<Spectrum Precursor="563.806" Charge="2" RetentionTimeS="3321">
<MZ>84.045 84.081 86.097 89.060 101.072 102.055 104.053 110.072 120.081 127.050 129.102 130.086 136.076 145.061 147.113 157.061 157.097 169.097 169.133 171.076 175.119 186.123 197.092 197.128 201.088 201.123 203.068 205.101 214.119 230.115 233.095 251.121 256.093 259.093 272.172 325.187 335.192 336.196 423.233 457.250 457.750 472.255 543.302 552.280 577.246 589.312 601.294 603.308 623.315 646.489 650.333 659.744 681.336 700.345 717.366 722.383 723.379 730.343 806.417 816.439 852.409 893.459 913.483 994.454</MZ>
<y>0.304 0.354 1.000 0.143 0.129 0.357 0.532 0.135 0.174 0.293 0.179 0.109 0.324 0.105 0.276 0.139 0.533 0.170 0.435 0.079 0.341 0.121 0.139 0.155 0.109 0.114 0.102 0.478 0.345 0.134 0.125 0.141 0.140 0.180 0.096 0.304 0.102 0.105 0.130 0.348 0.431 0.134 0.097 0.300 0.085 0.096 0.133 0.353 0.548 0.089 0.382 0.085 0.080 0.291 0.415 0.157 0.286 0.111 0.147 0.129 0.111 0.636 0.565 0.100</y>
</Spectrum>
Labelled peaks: y1 +K 147.113, y4 +WQQ 589.312, y5 +Q 717.366, y6 +V 816.439, y7 +P 913.483, y7++ 457.250, b2 +VN 214.119, y1-H2O 129.102, y1-NH3 130.086, y5-NH3 700.345, b2-NH3 197.092, a2 186.123, immonium Q-NH3 84.045, immonium K-NH3 84.081, immonium Q 101.072
Interpretation: VNPVQWQQK (very high, 99%)
Explained intensity: 25%
Cleavages seen: 5 of 8
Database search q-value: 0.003
From protein: Discoidin, CUB and LCCL domain-containing protein 2 (Dcbld2, Q91ZV3)
Residues: 428-436
Taxon: Mus musculus

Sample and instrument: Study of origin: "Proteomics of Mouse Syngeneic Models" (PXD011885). Taxon: Mus musculus. Recorded for this sample: strain: LLCsr; tumor type: lung cancer; extract: membrane-enriched fraction. Digest: trypsin. Spectra were acquired by HCD fragmentation; the instrument was Q Exactive.